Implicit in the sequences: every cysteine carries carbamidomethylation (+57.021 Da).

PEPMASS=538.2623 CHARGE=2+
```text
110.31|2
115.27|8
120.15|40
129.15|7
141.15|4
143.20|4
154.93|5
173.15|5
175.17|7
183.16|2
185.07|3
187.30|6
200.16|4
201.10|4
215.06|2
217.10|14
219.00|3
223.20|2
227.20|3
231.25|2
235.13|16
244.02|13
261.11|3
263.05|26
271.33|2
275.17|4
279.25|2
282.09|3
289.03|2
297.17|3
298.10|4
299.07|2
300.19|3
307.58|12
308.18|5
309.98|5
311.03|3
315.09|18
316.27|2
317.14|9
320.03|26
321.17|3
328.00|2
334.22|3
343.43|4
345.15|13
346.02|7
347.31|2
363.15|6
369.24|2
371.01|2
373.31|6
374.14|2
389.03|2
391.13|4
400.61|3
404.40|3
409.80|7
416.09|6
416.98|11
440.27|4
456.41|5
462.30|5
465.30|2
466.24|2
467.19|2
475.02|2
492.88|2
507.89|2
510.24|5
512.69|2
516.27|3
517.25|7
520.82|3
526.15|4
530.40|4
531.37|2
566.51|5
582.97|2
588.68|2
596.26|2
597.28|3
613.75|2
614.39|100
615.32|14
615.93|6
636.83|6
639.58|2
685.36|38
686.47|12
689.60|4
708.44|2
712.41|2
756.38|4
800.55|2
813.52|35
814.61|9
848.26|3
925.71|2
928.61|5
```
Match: FDGAAPAEAAR
Posterior probability: 0.99
Mods: none | Elemental formula: C46H70N14O16 | Backbone bonds with an ion: 7 of 10 | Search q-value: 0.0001 | Order not fixed by the main ion series: F1-D2, A7-E8
Annotation: y1 at 175.17, a2 at 235.13, b2 at 263.05, y3-17 at 300.19, y6(2+) at 307.58, y3 at 317.14, b3 at 320.03, a4 at 363.15, b4 at 391.13, b5 at 462.30, y5 at 517.25, y6-18 at 596.26, y6 at 614.39, y6 isotope at 615.32, y7 at 685.36, y7 isotope at 686.47, y8 at 756.38, y9 at 813.52, y9 isotope at 814.61

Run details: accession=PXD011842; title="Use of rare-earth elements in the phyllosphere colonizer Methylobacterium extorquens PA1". Source species: Methylorubrum extorquens PA1. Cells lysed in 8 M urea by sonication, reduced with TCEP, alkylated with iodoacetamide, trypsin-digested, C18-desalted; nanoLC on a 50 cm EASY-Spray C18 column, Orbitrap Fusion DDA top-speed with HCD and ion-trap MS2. Proteins were digested with trypsin. Peptides were fragmented with HCD and the spectra were recorded on Orbitrap Fusion. The fragment scans are low resolution (about ±0.5 m/z).